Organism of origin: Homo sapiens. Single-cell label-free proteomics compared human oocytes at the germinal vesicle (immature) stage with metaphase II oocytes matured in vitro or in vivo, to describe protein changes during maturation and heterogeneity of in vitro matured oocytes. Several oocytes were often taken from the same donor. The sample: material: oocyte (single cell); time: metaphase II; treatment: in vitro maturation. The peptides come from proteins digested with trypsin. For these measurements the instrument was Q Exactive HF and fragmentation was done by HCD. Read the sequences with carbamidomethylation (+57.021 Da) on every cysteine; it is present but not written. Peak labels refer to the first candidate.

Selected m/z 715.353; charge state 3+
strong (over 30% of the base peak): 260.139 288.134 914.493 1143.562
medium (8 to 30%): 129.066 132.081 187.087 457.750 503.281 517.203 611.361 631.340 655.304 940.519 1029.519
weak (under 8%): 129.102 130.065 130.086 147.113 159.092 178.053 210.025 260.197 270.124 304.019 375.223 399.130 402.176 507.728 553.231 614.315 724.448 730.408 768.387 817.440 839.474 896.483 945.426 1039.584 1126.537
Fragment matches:
611.361,y5
724.448,y6 +I
839.474,y7 +D
940.519,y8 +T
1039.584,y9 +V
945.426,b10
553.231,b11++ +C
Candidates, best first:
* KPTDGASSSNCVTDISHLVR (highly likely, 90%)
PTMs: only the fixed ones | Formula: C87H146N28O33S | Theoretical neutral mass: 2143.0328 Da | Matched intensity: 9% | Cleavages seen: 6 of 19 | Protein match: Nuclear autoantigenic sperm protein (NASP, P49321) | Position in protein: 698-717 | Observed mass: 2143.037 Da